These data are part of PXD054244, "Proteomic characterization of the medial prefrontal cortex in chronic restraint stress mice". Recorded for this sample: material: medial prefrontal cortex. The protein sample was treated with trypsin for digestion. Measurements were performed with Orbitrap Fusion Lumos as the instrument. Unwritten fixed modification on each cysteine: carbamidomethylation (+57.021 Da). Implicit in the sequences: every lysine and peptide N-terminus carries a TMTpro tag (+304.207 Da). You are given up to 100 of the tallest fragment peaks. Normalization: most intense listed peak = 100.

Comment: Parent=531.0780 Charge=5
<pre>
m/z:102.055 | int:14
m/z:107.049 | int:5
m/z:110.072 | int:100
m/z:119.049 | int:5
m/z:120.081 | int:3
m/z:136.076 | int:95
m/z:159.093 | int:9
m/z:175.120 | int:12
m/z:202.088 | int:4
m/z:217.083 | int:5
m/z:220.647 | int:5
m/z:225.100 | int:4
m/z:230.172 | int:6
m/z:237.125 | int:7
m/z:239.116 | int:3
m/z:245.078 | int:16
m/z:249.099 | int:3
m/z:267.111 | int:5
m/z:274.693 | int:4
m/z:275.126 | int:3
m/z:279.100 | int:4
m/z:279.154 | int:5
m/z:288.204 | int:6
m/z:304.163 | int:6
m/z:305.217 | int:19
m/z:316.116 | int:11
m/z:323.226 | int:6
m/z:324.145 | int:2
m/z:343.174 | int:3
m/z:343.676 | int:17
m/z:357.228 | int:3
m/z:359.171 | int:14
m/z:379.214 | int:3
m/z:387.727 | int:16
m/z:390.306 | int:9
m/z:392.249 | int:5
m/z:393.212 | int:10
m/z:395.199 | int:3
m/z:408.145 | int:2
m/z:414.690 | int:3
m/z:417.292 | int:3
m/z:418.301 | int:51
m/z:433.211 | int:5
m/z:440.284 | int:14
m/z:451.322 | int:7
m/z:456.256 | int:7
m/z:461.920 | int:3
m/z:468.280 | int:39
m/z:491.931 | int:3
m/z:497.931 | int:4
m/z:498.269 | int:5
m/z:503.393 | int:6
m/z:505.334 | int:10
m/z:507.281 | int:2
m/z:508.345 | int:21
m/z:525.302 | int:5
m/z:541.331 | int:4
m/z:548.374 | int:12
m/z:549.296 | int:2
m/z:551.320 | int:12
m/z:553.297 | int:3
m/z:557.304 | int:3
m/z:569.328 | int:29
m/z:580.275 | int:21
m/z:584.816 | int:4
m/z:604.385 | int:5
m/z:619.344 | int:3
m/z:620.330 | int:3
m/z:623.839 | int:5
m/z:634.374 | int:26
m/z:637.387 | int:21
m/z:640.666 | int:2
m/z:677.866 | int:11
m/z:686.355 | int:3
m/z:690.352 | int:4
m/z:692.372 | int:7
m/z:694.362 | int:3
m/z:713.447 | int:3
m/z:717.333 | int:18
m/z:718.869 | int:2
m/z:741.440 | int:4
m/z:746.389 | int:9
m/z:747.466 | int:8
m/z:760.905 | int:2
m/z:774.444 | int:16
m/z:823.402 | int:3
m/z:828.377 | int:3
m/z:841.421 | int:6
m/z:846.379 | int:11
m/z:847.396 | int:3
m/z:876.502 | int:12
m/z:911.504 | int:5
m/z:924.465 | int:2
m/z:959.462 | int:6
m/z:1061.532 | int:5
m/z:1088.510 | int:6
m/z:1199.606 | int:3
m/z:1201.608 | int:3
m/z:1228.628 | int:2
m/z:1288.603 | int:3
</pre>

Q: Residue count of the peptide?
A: The peptide is 17 residues long.

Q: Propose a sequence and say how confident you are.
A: YTYDEAIHSVAWHHEGK 0.99

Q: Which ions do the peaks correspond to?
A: E immonium = 102.06 | H immonium = 110.07 | Y immonium = 136.08 | W immonium = 159.09 | internal DE-CO = 217.08 | internal HS = 225.10 | internal HE-CO = 239.12 | internal DE = 245.08 | internal HE-H2O = 249.10 | internal HE = 267.11 | internal HH = 275.13 | internal YD = 279.10 | cleaved tag = 305.22 | internal DEA = 316.12 | internal WH = 324.15 | y4-NH3++ = 379.21 | y4++ = 387.73 | internal YDE = 408.15 | a1 = 440.28 | y1 = 451.32 | y5++ = 456.26 | b1 = 468.28 | y10+++ = 497.93 | y10+++ isotope = 498.27 | y2 = 508.35 | a2 = 541.33 | y6++ = 549.30 | b2-H2O = 551.32 | b2 = 569.33 | y7++ = 584.82 | y3 = 637.39 | y14+++ = 640.67 | y9++ = 677.87 | y10++ = 746.39 | y4 = 774.44 | y5 = 911.50
Another precursor seems to contribute: SIELEHFEER, 3+, precursor 531.62. Ions: y1 = 175.12 | y2 = 304.16 | b2 = 505.33 | y4 = 580.28 | b3 = 634.37 | y5 = 717.33 | y6 = 846.38 | b5 = 876.50 | y7 = 959.46 | y8 = 1088.51